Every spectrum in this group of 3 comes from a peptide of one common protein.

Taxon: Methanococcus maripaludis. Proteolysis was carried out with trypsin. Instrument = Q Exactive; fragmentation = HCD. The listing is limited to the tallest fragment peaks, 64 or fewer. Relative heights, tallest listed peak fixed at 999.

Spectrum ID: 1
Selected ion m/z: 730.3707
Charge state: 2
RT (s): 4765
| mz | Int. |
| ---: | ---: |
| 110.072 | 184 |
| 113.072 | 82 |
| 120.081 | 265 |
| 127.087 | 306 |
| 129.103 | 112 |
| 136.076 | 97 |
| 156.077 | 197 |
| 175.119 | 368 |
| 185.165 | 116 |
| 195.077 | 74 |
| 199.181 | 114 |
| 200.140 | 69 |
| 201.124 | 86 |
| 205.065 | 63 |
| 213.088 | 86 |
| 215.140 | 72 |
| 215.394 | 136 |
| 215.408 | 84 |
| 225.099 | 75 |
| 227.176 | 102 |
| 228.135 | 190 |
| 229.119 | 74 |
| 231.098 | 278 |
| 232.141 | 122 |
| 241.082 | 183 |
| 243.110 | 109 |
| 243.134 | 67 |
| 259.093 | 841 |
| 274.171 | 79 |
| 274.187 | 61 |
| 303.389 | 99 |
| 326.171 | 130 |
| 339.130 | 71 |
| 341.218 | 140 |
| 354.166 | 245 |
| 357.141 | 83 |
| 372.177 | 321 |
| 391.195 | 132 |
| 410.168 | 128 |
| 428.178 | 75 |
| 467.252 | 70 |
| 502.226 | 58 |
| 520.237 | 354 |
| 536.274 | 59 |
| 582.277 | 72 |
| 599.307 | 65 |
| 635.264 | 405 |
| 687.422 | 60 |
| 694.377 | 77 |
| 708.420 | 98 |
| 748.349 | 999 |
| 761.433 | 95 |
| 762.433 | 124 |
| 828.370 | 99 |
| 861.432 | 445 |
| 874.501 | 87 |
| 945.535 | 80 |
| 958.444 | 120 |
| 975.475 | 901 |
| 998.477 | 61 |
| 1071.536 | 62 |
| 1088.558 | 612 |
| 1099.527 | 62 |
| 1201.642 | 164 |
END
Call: EEILNILDESER - almost certain
Identified fragments: 175.12 [y1+] | 199.18 [internal IL-CO] | 200.14 [internal LN-CO] | 201.12 [internal LD-CO] | 215.14 [internal EI-CO] | 227.18 [internal IL] | 228.14 [internal LN] | 229.12 [internal LD] | 231.10 [a2+] | 241.08 [b2-H2O+] | 243.13 [internal EI] | 259.09 [b2+] | 341.22 [internal ILN] | 354.17 [b3-H2O+] | 372.18 [b3+] | 391.20 [y3+] | 467.25 [b4-H2O+] | 502.23 [y4-H2O+] | 520.24 [y4+] | 536.27 [y9-NH3++] | 582.28 [b5-NH3+] | 599.31 [b5+] | 635.26 [y5+] | 694.38 [b6-H2O+] | 748.35 [y6+] | 861.43 [y7+] | 958.44 [y8-NH3+] | 975.48 [y8+] | 1071.54 [y9-NH3+] | 1088.56 [y9+] | 1201.64 [y10+]

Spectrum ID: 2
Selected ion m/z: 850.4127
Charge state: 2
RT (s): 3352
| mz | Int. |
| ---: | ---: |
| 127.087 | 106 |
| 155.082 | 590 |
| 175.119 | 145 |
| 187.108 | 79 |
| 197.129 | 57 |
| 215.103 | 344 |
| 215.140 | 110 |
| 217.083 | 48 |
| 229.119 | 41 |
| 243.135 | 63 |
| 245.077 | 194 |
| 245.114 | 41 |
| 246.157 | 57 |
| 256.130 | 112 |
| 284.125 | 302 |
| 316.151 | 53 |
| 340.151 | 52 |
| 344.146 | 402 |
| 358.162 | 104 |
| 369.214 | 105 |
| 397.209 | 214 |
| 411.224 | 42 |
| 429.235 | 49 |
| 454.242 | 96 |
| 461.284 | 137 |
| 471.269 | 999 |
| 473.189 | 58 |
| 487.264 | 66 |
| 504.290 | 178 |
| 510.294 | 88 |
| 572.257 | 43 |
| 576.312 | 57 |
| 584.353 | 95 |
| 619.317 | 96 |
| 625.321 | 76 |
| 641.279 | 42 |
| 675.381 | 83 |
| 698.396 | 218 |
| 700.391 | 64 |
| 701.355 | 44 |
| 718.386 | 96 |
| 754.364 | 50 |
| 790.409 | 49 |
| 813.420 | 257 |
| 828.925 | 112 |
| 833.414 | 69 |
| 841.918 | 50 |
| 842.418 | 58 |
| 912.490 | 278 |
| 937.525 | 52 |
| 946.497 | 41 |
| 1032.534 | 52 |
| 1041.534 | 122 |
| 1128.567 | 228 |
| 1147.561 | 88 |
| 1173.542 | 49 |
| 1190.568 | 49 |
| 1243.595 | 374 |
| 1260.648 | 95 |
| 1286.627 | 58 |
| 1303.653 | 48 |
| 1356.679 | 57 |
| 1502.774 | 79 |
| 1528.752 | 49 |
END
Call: VDEIDSEVDNIPQAR - almost certain
Identified fragments: 175.12 [y1+] | 187.11 [a2+] | 215.10 [b2+] | 215.14 [internal EI-CO] | 217.08 [internal SE] | 229.12 [internal ID] | 243.14 [internal EI] | 245.08 [internal DE] | 246.16 [y2+] | 316.15 [a3+] | 340.15 [internal DEI-H2O] | 344.15 [b3+] | 358.16 [internal DEI] | 454.24 [y4-NH3+] | 471.27 [y4+] | 473.19 [internal DEID] | 572.26 [b5+] | 584.35 [y5+] | 641.28 [b6-H2O+] | 698.40 [y6+] | 813.42 [y7+] | 912.49 [y8+] | 1041.53 [y9+] | 1128.57 [y10+] | 1243.60 [y11+] | 1356.68 [y12+]

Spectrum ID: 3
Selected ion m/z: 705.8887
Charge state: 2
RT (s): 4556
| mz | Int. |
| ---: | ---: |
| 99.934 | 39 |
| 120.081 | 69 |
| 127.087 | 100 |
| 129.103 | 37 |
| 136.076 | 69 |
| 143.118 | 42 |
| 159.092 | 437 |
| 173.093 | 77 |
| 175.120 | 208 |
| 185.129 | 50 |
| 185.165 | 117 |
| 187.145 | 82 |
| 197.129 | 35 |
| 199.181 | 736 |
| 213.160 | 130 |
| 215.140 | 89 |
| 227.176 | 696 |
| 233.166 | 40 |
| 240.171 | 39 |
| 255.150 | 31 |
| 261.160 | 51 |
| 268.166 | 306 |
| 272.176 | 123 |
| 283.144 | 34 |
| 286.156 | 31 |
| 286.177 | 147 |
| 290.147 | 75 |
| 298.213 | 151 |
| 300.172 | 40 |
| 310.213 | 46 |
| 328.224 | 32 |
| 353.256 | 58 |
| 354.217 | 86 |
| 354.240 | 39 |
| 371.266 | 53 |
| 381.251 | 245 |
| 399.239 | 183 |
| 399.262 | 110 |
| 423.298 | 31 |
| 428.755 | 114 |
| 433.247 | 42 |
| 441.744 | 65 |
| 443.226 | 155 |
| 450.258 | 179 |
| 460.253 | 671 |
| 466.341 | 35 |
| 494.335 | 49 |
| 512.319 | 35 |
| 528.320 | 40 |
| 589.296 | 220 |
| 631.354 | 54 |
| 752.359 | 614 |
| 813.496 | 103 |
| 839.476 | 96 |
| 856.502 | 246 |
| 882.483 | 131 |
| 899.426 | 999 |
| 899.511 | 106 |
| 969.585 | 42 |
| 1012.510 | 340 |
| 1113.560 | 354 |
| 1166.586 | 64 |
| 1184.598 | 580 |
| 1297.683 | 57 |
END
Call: ILATLFYEPSTR - almost certain
Identified fragments: 120.08 [Imm-F] | 136.08 [Imm-Y] | 173.09 [internal AT] | 175.12 [y1+] | 185.13 [internal LA] | 187.15 [internal TL-CO] | 197.13 [internal TL-H2O] | 199.18 [a2+] | 215.14 [internal TL] | 227.18 [b2+] | 233.17 [internal LF-CO] | 261.16 [internal LF] | 268.17 [internal LAT-H2O] | 286.18 [internal LAT] | 298.21 [b3+] | 371.27 [a4+] | 381.25 [b4-H2O+] | 399.26 [b4+] | 433.25 [internal ATLF] | 443.23 [y4-NH3+] | 460.25 [y4+] | 494.34 [b5-H2O+] | 589.30 [y5+] | 752.36 [y6+] | 899.43 [y7+] | 1012.51 [y8+] | 1113.56 [y9+] | 1166.59 [y10-H2O+] | 1184.60 [y10+] | 1297.68 [y11+]

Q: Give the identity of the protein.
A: Aspartate carbamoyltransferase catalytic subunit (pyrB, Q6LWQ0).

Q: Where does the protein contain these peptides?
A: EEILNILDESER (13-24), ILATLFYEPSTR (42-53), VDEIDSEVDNIPQAR (263-277).

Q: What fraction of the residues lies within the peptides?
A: 13% coverage, from 39 of 302 residues.